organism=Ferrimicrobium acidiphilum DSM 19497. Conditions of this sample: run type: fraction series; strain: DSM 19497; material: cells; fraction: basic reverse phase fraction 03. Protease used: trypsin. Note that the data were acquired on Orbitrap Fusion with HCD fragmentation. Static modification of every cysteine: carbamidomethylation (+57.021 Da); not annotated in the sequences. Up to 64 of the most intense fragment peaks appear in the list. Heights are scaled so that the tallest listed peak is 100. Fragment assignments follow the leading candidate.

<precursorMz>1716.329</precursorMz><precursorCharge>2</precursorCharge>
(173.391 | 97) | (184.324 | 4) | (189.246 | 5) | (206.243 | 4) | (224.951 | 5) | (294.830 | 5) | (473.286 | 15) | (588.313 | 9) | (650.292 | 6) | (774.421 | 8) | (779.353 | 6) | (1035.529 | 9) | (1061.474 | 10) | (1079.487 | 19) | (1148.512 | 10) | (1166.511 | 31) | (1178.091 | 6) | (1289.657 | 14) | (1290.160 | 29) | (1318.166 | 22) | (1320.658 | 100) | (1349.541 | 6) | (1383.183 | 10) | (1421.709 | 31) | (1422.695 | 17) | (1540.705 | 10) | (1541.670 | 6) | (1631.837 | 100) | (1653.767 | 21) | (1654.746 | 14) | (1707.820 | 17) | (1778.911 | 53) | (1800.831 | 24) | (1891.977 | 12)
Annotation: 473.286 y4, 588.313 y5, 650.292 b7-H2O, 774.421 y7, 1035.529 y9, 1061.474 b12-H2O, 1079.487 b12, 1148.512 b13-H2O, 1166.511 b13, 1289.657 y24²⁺, 1290.160 y24²⁺ iso1, 1318.166 y25²⁺, 1320.658 y12, 1421.709 y13, 1631.837 y15, 1653.767 b17, 1707.820 parent-NH3²⁺, 1778.911 y16, 1800.831 b18, 1891.977 y17
Candidate: GGTAYFAEGPGASPNYIFPLTPSTNFSVDNLAR (confidence 0.90)
PTMs: none | Formula: C156H227N39O49 | Calculated monoisotopic mass: 3430.6470 Da | Matched intensity: 74% | Backbone bonds with an ion: 13 of 32 | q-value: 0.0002 | Organism: Ferrimicrobium acidiphilum | Observed mass: 3430.643 Da